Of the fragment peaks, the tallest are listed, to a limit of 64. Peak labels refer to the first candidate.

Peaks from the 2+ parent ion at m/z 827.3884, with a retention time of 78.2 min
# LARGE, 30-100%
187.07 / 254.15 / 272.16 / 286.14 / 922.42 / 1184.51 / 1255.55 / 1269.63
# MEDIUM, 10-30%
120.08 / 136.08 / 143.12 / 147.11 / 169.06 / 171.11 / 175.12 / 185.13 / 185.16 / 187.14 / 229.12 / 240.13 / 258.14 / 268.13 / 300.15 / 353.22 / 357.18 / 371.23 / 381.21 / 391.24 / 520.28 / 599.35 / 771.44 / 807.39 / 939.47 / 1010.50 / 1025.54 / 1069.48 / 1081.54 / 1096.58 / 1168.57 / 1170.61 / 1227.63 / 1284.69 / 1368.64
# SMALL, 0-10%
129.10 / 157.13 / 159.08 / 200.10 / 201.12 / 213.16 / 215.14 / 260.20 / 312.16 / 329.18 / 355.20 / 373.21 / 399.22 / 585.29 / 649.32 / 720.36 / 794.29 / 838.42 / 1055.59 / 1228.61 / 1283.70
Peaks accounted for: y1 147.11, y2 260.20, y3 391.24, y4 520.28, y5 649.32, y6 720.36, y7 807.39, y8 922.42, y9 1069.48, y10 1184.51, y11 1255.55, y12 1368.64, b2 187.07, b3 286.14, b4 399.22, b6 585.29, y1-H2O 129.10, b2-H2O 169.06, b3-H2O 268.13, b4-H2O 381.21, a2 159.08, a3 258.14, a4 371.23, internal IA-CO 157.13, internal IA 185.13, internal VI-CO 185.16, internal VI 213.16, internal IAD 300.15, imm F 120.08
Interpretation: EGVIADFDSAEEMIK (99%)
Modified residues: none; Calculated mass: 1652.7604 Da; Matched intensity: 55%; Bonds covered: 13 of 14; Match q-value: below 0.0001; Neutral mass: 1652.762 Da

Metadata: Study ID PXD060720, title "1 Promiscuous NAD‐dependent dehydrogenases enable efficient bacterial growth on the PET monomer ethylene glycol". Species: Paracoccus denitrificans SD1. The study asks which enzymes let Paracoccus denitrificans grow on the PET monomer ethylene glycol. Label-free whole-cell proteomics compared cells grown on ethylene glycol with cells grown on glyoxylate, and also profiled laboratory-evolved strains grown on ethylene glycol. Recorded for this sample: material: cells. Digestion was done with trypsin. The instrument was Orbitrap Exploris 480, and the fragmentation method was HCD.